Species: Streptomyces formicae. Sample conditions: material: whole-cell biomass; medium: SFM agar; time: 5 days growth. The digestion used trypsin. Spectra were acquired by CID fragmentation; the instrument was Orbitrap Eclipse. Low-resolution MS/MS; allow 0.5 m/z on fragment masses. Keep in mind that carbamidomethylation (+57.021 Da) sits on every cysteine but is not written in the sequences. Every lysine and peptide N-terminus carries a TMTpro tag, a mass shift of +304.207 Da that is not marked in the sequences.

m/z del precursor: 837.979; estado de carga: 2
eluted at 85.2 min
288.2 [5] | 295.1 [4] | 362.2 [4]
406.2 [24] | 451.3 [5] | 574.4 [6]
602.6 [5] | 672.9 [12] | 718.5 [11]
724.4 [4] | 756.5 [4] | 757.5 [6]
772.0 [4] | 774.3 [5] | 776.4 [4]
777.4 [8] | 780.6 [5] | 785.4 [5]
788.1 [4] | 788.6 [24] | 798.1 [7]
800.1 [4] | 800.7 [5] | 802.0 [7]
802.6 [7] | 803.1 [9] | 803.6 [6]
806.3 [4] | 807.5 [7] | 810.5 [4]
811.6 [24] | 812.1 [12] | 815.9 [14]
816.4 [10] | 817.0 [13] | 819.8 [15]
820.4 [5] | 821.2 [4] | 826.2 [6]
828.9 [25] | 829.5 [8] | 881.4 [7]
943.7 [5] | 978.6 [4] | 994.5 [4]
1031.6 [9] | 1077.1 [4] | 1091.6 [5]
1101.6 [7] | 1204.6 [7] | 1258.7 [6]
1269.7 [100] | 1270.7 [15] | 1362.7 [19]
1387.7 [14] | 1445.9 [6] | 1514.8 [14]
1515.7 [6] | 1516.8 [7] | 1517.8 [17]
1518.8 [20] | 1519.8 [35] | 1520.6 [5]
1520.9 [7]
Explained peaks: y2+ +LR 288.2 | y6+ 757.5 | y7+ +W 943.7 | y9+ +GT 1101.6 | y11+ +PA 1269.7 | b1+ +T 406.2 | b3+ +PA 574.4 | b7+ 1031.6 | b9+ +QV 1258.7 | b10+ +E 1387.7 | precursor-H2O++ 828.9 | y11+ 13C 1270.7
Proposed sequence: TPAGTWLQVELR
P(correct): 99%
Intensity explained: 33%
Bonds covered: 7 of 11
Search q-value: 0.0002
Protein match: Peptidase C39-like domain-containing protein (KY5_1182c, A0A291Q361)
Location: 118-129
Precursor neutral mass: 1673.943 Da